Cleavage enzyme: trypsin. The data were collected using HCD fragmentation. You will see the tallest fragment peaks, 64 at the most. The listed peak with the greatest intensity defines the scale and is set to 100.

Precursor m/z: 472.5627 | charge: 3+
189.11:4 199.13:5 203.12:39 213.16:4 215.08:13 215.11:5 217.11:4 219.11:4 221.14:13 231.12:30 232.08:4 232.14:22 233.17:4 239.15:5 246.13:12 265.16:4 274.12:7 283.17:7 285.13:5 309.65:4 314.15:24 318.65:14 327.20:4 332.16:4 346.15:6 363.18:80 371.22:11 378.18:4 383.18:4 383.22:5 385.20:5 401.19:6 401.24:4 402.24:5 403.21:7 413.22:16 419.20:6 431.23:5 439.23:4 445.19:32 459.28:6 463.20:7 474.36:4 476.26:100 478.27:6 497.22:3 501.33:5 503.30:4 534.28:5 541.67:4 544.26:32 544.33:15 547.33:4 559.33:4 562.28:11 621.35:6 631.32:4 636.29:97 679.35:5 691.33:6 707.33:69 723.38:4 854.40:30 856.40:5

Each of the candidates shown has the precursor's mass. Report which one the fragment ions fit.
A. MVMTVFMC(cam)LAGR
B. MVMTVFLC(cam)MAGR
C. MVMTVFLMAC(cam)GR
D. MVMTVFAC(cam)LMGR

D

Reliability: very high
Fragment matches:
y4: 476.26
y5: 636.29
y3: 363.18
y6: 707.33
a2: 203.12
b4-18: 445.19
b2: 231.12
y7: 854.40
int(VMT-18): 314.15
y2: 232.14
y5^2: 318.65
int(C(cam)L-28): 246.13
b5: 562.28
int(C(cam)L): 274.12
b4: 463.20
b6-18: 691.33
y3-17: 346.15
a5: 534.28
y2-17: 215.11
int(VMTV): 431.23
int(FA): 219.11
int(AC(cam)): 232.08
int(VMT): 332.16